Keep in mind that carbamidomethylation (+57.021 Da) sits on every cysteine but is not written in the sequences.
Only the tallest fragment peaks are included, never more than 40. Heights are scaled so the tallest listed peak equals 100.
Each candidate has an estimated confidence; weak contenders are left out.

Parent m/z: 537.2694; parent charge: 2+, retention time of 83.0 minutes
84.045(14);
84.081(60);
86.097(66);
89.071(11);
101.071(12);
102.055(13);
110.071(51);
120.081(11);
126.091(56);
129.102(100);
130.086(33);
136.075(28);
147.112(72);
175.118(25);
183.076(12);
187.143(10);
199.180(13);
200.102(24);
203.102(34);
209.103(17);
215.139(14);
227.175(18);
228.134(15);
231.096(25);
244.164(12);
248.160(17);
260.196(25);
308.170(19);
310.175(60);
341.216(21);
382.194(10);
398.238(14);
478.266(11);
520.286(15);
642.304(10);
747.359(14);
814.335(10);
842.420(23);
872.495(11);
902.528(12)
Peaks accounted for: 147.112 -> y_1 +K; 260.196 -> y_2 +I; 814.335 -> b_7; 129.102 -> y_1-H2O; 130.086 -> y_1-NH3; 84.045 -> imm(E-H2O); 84.081 -> imm(K-NH3); 86.097 -> imm(L/I); 102.055 -> imm(E); 110.071 -> imm(H)
ID: M(+15.99)SHALEEIK - 90%
PTMs: oxidation on M1
Formula: C45H76N12O16S
Theoretical neutral mass: 1072.5223 Da
Intensity explained: 44%
Backbone bonds with an ion: 2 of 8
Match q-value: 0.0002
Organism: Danio rerio
Residues whose order the peaks leave open: M1-E7

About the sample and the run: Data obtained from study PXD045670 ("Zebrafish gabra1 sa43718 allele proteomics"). Organism: Danio rerio. The sample: material: whole brain homogenate. Digested with trypsin. Acquisition was done on Q Exactive.